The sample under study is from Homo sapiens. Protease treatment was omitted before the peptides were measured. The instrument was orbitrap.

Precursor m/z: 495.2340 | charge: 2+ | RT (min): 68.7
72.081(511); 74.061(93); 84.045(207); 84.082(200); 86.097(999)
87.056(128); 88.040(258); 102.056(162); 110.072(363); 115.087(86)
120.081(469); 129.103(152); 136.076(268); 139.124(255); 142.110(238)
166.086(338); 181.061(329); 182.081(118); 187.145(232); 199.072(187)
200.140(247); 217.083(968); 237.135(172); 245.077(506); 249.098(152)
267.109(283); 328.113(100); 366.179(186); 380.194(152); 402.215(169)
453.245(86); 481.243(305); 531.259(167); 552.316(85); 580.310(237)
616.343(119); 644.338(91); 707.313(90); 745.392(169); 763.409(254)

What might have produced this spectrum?
DETIEHVF (99%)

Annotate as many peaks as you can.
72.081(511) V immonium; 74.061(93) T immonium; 84.045(207) E-H2O immonium; 84.082(200) ?; 86.097(999) L/I immonium
87.056(128) ?; 88.040(258) a1; 102.056(162) E immonium; 110.072(363) H immonium; 115.087(86) ?
120.081(469) F immonium; 129.103(152) ?; 136.076(268) ?; 139.124(255) ?; 142.110(238) ?
166.086(338) y1; 181.061(329) ?; 182.081(118) ?; 187.145(232) ?; 199.072(187) ?
200.140(247) ?; 217.083(968) a2; 237.135(172) internal HV; 245.077(506) b2; 249.098(152) internal EH-H2O
267.109(283) internal EH; 328.113(100) b3-H2O; 366.179(186) internal EHV; 380.194(152) internal IEH; 402.215(169) y3
453.245(86) ?; 481.243(305) internal TIEH; 531.259(167) y4; 552.316(85) ?; 580.310(237) ?
616.343(119) ?; 644.338(91) y5; 707.313(90) ?; 745.392(169) y6; 763.409(254) ?

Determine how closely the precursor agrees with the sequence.
The computed m/z is 495.2324; the error is therefore +3.3 ppm.

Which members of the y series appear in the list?
y1, y3, y4, y5 and y6.

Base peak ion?
The ion L/I immonium accounts for m/z 86.097: the immonium ion of leucine or isoleucine.

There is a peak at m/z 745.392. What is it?
m/z 745.392 is y6: the last 6 residues (TIEHVF), charge 1+.